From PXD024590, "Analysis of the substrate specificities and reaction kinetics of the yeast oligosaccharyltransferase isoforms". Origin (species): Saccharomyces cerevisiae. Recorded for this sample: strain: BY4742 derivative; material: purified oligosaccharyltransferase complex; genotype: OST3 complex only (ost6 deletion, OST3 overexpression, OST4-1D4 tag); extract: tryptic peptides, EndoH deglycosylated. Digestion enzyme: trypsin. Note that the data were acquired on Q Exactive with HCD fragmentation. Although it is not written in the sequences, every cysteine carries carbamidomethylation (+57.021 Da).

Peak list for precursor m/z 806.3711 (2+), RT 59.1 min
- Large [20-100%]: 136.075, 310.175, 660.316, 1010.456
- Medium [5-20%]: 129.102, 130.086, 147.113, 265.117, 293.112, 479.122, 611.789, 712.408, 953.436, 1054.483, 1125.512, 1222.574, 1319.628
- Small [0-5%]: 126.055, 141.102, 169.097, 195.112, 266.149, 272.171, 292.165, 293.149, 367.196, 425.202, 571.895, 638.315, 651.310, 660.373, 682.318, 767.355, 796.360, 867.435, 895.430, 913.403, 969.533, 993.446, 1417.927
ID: YEPPATWENVDYK (confident, 99%)
Modifications: none
Molecular formula: C75H102N16O24
Calculated mass: 1610.7253 Da
Error: +1.5 ppm
Matched intensity: 81%
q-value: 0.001
Precursor neutral mass: 1610.728 Da
Assigned peaks: 147.113 = y1; 310.175 = y2; 425.202 = y3; 638.315 = y5; 767.355 = y6; 953.436 = y7; 1054.483 = y8; 1125.512 = y9; 1222.574 = y10; 611.789 = y10++; 1319.628 = y11; 660.316 = y11++; 293.112 = b2; 129.102 = y1-H2O; 130.086 = y1-NH3; 292.165 = y2-H2O; 293.149 = y2-NH3; 651.310 = y11-H2O++; 265.117 = a2; 141.102 = internal PA-CO; 169.097 = internal PA; 195.112 = internal PP; 266.149 = internal PPA; 367.196 = internal PPAT; 682.318 = internal PPATWE; 136.075 = imm Y